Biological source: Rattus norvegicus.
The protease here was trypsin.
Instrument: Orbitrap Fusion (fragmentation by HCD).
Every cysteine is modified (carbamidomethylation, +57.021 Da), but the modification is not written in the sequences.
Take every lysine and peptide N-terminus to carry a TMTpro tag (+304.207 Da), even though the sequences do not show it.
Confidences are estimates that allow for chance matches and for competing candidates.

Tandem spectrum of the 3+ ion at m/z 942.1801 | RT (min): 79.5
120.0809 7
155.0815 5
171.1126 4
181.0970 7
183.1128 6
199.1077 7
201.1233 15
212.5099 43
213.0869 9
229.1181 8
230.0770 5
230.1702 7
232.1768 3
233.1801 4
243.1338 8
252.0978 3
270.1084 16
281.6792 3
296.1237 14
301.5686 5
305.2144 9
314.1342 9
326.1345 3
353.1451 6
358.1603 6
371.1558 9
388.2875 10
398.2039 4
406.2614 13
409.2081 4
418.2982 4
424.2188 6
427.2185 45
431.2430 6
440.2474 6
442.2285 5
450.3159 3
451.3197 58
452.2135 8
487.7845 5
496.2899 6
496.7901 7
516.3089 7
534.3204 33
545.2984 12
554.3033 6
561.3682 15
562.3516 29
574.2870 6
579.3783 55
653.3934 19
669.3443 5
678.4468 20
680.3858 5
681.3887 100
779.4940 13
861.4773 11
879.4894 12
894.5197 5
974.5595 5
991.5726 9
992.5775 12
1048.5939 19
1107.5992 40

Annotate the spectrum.
451.3197 is y1 +K, 579.3783 is y2 +Q, 678.4468 is y3 +V, 779.4940 is y4 +T, 894.5197 is y5 +D, 991.5726 is y6 +P, 496.2899 is y6++, 1048.5939 is y7 +G, 406.2614 is b1 +T, 534.3204 is b2 +Q, 681.3887 is b3 +F, 879.4894 is b5 +PT, 992.5775 is b6 +L, 1107.5992 is b7 +D, 561.3682 is y2-H2O, 562.3516 is y2-NH3, 281.6792 is y2-NH3++, 516.3089 is b2-H2O, 861.4773 is b5-H2O, 974.5595 is b6-H2O, 653.3934 is a3, 155.0815 is int. GP, 171.1126 is int. PT-CO, 181.0970 is int. PT-H2O, 183.1128 is int. TV-H2O, 199.1077 is int. PT, 201.1233 is int. TV, 213.0869 is int. PD, 229.1181 is int. LD, 230.0770 is int. DGG, 243.1338 is int. IE, 270.1084 is int. GPD, 296.1237 is int. PDT-H2O, 314.1342 is int. PDT, 358.1603 is int. DIE, 371.1558 is int. GPDT, 427.2185 is int. PTLD, 669.3443 is int. PTLDIE, 120.0809 is imm(F), 305.2144 is intact tag, 496.7901 is y6++ iso1

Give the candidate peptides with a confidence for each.
TQFPTLDIEVDGGVGPDTVQK, probability 99%